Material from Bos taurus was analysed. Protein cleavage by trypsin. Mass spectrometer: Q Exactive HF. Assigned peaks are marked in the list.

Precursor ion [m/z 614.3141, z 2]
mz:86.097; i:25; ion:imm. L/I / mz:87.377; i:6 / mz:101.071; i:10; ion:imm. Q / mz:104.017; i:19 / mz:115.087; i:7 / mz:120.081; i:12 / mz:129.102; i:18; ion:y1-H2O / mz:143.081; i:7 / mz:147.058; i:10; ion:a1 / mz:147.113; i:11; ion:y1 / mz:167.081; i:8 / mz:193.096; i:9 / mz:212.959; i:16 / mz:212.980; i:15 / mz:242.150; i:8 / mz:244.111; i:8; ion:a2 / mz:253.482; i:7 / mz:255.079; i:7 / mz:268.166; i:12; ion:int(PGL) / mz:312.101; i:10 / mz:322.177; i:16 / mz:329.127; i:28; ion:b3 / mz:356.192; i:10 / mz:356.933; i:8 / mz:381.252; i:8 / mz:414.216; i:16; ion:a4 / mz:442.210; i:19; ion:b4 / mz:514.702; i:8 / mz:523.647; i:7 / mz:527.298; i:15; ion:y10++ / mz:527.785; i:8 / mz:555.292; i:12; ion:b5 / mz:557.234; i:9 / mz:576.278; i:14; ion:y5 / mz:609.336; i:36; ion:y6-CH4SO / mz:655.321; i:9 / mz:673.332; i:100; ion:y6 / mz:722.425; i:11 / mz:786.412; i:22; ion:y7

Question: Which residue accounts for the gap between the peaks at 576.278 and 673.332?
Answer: They sit 97.054 apart, and that matches proline (P) (residue mass 97.053).

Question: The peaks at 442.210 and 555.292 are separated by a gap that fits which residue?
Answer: Here the gap is 113.082, a match for leucine or isoleucine (L/I) with its residue mass of 113.084.

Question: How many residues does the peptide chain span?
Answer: 11 residues in total.

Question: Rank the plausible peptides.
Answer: C(pam)PGLLPPGQM(ox)K, probability 99%

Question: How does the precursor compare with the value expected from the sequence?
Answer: The calculated m/z is 614.3149, so the error is -1.2 ppm.